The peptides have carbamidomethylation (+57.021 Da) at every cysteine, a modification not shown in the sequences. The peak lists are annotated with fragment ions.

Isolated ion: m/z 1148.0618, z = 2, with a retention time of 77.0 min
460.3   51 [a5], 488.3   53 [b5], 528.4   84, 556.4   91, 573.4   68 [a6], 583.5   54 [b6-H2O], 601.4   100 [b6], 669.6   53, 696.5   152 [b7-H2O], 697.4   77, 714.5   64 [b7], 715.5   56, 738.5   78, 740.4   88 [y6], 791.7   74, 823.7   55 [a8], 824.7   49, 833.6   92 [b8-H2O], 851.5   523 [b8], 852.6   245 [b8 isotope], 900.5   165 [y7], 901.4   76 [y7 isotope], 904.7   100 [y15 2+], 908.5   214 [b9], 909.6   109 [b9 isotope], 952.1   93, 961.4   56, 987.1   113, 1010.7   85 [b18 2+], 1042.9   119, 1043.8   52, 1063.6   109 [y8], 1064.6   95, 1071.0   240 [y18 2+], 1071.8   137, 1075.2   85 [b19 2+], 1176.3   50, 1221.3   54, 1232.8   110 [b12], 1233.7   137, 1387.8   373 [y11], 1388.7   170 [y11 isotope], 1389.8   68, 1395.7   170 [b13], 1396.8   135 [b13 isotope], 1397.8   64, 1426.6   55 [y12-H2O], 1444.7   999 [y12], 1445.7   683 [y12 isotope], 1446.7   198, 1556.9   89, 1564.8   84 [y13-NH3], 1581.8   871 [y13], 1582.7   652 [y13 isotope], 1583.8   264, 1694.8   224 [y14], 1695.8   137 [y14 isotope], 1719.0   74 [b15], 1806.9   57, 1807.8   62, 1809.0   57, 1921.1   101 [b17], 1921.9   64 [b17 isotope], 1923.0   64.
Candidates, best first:
#1 GPGLYLIHGPNLYCYSDVEK	secure, 99%
Elemental formula: C105H155N25O31S; Theoretical neutral mass: 2294.1042 Da; Precursor error: +2.1 ppm; Share of listed intensity explained: 76%; Bond coverage: 13 of 19; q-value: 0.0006; Source protein: Hemopexin (HPX, P02790)

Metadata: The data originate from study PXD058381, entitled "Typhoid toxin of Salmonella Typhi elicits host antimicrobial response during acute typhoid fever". Sample from Homo sapiens. Conditions of this sample: material: blood plasma, immunodepleted of 14 abundant proteins. Enzyme used for proteolysis: trypsin. Mass spectrometer LTQ Orbitrap Elite, fragmentation CID. Fragment m/z values are accurate only to about 0.5.